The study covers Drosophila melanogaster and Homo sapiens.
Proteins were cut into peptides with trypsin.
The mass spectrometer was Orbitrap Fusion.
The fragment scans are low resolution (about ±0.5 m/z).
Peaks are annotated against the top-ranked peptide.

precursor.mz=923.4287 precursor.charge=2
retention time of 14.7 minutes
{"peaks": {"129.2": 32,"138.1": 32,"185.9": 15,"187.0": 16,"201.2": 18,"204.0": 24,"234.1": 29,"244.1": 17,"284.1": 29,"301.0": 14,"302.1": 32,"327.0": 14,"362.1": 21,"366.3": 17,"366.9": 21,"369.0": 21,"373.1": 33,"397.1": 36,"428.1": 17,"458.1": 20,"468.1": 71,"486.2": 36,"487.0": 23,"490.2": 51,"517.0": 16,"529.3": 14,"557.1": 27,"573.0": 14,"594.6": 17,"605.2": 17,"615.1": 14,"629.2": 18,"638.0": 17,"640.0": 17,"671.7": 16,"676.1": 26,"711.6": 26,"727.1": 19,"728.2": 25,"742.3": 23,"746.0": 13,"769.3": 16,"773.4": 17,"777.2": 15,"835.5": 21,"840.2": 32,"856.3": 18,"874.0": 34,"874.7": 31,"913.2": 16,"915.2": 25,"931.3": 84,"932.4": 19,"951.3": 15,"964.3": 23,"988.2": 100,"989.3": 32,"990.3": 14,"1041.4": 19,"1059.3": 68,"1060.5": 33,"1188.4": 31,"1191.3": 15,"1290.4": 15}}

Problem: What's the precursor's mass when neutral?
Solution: Take the m/z, subtract 1.00728, multiply what remains by 2, and you get 1844.843 Da.

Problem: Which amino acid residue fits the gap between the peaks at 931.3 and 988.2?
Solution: The gap equals 56.9 and corresponds to glycine (G), which has a residue mass of 57.0.

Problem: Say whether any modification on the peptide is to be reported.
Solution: No modification to report.

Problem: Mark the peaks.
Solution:
187.0,b2
234.1,y2
284.1,b3-18
302.1,b3
362.1,y4
397.1,b4-18
458.1,a5
468.1,b5-18
486.2,b5
490.2,y6
557.1,b6
594.6,y14(2+)
605.2,y7
676.1,y8
769.3,b8-18
777.2,y9
840.2,b9-18
913.2,y11-18
915.2,b10
931.3,y11
932.4,y11 M+1
988.2,y12
989.3,y12 M+1
1041.4,y13-18 or a12
1059.3,y13
1060.5,y13 M+1
1188.4,y14

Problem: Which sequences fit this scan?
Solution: EGDLAATEAGPGTADGAGASK
Estimated confidence: firm, 99%